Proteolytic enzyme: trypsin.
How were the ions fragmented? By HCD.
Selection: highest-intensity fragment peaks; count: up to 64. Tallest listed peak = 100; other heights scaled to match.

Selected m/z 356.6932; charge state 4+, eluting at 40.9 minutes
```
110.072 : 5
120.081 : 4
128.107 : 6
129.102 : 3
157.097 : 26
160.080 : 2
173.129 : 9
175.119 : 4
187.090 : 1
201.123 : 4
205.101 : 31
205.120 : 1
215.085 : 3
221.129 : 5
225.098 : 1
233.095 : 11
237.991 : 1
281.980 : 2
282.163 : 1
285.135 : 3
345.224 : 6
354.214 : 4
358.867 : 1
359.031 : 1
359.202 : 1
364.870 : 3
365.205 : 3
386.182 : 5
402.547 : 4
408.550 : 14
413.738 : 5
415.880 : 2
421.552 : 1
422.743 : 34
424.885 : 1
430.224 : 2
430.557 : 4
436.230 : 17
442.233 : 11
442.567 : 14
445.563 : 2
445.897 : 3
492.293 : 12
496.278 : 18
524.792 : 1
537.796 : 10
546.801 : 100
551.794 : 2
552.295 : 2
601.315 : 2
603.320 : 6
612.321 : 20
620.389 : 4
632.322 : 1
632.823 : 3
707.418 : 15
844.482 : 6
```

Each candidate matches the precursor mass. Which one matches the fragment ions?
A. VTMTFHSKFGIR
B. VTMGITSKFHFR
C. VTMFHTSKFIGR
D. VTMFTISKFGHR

A, VTMTFHSKFGIR. Totals of matched b and y ions: 16 for A, 9 for B, 12 for C and 10 for D.

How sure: near certain
Fragment ions:
110.072	immonium H
120.081	immonium F
173.129	a2
175.119	y1
201.123	b2
205.101	int. TM-CO
215.085	int. TM-H2O
225.098	int. HS
233.095	int. TM
282.163	y7^3
285.135	int. FH
345.224	y3
354.214	y6^2
364.870	y9^3
365.205	y9^3 M+1
386.182	int. TFH
408.550	y10^3
413.738	y7-H2O^2
422.743	y7^2
442.233	y11^3
442.567	y11^3 M+1
492.293	y4
496.278	y8^2
537.796	y9-H2O^2
546.801	y9^2
603.320	y10-H2O^2
612.321	y10^2
620.389	y5
707.418	y6
844.482	y7